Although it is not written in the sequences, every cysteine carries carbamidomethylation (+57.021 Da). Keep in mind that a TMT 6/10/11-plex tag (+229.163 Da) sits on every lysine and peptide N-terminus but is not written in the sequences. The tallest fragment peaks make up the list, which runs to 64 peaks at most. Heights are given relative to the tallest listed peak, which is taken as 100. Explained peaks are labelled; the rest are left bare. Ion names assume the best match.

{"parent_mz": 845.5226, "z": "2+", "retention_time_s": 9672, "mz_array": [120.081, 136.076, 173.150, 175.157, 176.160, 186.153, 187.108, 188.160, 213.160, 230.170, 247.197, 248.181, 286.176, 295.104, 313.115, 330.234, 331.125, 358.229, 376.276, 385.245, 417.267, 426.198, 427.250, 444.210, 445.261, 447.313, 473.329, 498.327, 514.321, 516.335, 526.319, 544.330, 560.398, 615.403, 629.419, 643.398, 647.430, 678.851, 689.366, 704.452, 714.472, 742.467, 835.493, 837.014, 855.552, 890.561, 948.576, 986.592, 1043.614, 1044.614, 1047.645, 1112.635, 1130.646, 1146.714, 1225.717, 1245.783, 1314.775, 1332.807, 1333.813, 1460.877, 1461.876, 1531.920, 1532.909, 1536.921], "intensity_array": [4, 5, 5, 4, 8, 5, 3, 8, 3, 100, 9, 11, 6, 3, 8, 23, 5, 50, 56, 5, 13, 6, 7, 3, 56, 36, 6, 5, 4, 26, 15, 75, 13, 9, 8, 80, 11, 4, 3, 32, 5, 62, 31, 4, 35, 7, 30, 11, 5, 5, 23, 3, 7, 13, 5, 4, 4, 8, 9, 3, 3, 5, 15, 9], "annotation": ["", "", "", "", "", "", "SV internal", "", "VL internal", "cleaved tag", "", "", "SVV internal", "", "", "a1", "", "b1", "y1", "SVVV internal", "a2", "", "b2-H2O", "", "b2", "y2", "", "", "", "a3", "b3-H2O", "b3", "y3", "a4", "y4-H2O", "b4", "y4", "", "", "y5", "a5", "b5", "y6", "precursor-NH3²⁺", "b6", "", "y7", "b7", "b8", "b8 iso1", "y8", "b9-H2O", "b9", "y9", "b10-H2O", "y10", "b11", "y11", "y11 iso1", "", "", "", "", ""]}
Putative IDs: {"QSVVVLMGSLAK": "99%"}
Theoretical neutral mass: 1689.0265 Da; Precursor mass error: +2.5 ppm; Intensity explained: 86%; Bond coverage: 11 of 11; Protein match: Stalled ribosome sensor GCN1 (GCN1, Q92616); Location: 1317-1328; Taxon: Homo sapiens

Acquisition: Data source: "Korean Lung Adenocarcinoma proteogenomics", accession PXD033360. The sample material stems from Homo sapiens. The sample: material: lung tissue; clinical group: never-smoker lung adenocarcinoma without EGFR or ALK alteration; extract: tryptic peptides, high-pH reversed-phase fraction, global proteome; fraction: 6. The protease here was trypsin. The fragmentation method was HCD, and the measurements were made on Q Exactive.